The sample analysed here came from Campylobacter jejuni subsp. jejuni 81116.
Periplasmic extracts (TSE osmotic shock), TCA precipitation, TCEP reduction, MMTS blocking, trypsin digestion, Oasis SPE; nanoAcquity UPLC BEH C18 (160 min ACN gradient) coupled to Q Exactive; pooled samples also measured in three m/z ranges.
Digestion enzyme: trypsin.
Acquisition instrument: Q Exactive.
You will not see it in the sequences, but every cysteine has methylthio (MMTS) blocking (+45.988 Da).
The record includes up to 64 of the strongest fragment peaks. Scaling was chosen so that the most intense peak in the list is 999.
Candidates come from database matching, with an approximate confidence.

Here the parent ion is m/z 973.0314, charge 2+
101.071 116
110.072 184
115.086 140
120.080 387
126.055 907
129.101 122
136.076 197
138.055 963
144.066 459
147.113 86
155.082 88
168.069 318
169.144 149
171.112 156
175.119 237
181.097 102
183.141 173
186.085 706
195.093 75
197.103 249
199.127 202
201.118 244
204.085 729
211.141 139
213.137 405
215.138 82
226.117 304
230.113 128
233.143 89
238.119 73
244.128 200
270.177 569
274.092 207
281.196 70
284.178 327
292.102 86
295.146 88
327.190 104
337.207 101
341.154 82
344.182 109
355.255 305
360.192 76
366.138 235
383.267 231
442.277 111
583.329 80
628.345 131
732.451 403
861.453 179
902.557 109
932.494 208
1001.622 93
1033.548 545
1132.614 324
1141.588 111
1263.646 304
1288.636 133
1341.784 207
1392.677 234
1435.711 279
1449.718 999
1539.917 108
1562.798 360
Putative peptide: VIGLIGEMVTANTLQVMR (0.65) or VLGLIGEMVTANTLQVMR (0.35)
Ion assignments, taking the likeliest candidate:
101.071 116 "imm. Q"
110.072 184 "unknown"
115.086 140 "unknown"
120.080 387 "unknown"
126.055 907 "unknown"
129.101 122 "unknown"
136.076 197 "unknown"
138.055 963 "unknown"
144.066 459 "unknown"
147.113 86 "unknown"
155.082 88 "unknown"
168.069 318 "unknown"
169.144 149 "unknown"
171.112 156 "unknown"
175.119 237 "y1"
181.097 102 "unknown"
183.141 173 "unknown"
186.085 706 "unknown"
195.093 75 "unknown"
197.103 249 "unknown"
199.127 202 "unknown"
201.118 244 "unknown"
204.085 729 "unknown"
211.141 139 "unknown"
213.137 405 "unknown"
215.138 82 "unknown"
226.117 304 "unknown"
230.113 128 "unknown"
233.143 89 "unknown"
238.119 73 "unknown"
244.128 200 "unknown"
270.177 569 "b3"
274.092 207 "unknown"
281.196 70 "unknown"
284.178 327 "unknown"
292.102 86 "unknown"
295.146 88 "unknown"
327.190 104 "unknown"
337.207 101 "unknown"
341.154 82 "unknown"
344.182 109 "unknown"
355.255 305 "unknown"
360.192 76 "unknown"
366.138 235 "unknown"
383.267 231 "b4"
442.277 111 "unknown"
583.329 80 "unknown"
628.345 131 "unknown"
732.451 403 "unknown"
861.453 179 "y7"
902.557 109 "unknown"
932.494 208 "y8"
1001.622 93 "unknown"
1033.548 545 "y9"
1132.614 324 "y10"
1141.588 111 "unknown"
1263.646 304 "y11"
1288.636 133 "unknown"
1341.784 207 "unknown"
1392.677 234 "y12"
1435.711 279 "unknown"
1449.718 999 "y13"
1539.917 108 "unknown"
1562.798 360 "y14"